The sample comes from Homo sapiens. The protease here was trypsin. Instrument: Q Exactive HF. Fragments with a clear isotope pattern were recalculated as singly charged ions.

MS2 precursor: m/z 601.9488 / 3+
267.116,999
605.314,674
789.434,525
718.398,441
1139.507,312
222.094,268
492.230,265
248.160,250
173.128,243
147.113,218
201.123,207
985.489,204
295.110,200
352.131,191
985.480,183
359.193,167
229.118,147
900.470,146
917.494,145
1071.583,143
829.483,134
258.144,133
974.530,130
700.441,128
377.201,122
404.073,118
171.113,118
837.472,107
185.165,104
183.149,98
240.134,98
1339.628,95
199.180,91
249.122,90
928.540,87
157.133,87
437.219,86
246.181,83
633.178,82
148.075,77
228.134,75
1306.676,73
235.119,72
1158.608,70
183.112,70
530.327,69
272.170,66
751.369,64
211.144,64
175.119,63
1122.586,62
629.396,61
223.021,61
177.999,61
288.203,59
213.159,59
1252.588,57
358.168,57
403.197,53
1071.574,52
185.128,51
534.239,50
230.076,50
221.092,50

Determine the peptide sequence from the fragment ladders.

Precursor neutral mass is 1802.825 Da (m/z 601.9488, charge state 3+).

y ions: C-terminus first, starting mass water plus a proton (19.018):
y1 147.113: +128.095 = K
y2 248.160: +101.047 = T
y3 377.201: +129.041 = E
y4 492.230: +115.029 = D
y5 605.314: +113.084 = L/I
y6 718.398: +113.084 = L/I
y7 789.434: +71.036 = A
y8 917.494: +128.060 = Q
y9 1139.507: +222.013 = C(+119.00)
y10 1252.588: +113.081 = L/I
y11 1339.628: +87.040 = S
From the end of the y ladder to the whole peptide (MH+): 464.20 = an unresolved gap

The b series goes from the N-terminus, and its starting value is a proton (1.007):
b2 295.110: +294.103 = a gap that could be F + M(+15.99), or M + Y
b3 352.131: +57.021 = G

b 352.131 plus y 1339.628 differs from the neutral mass plus two protons by 113.08 = L/I

Reading, N- to C-terminus: [294.103]GLSLC(+119.00)QALLDETK (unresolved stretches are given as masses). Mass does not tell L from I, so L stands for either.

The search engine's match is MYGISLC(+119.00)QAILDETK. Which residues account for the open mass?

Gap 294.103 -> MY (294.104)
Total: 1802.825 Da calculated, 1802.825 Da from the precursor.

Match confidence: 0.90
Peak annotations: 147.113 is y1; 248.160 is y2; 377.201 is y3; 492.230 is y4; 605.314 is y5; 718.398 is y6; 789.434 is y7; 917.494 is y8; 1139.507 is y9; 1252.588 is y10; 1339.628 is y11; 295.110 is b2; 352.131 is b3; 359.193 is y3-H2O; 900.470 is y8-NH3; 534.239 is b5-H2O; 267.116 is a2; 157.133 is internal AI-CO; 171.113 is internal GI; 173.128 is internal IS-CO; 183.112 is internal IS-H2O; 185.128 is internal AI; 201.123 is internal IS; 221.092 is internal YG; 229.118 is internal LD; 240.134 is internal GIS-H2O; 258.144 is internal GIS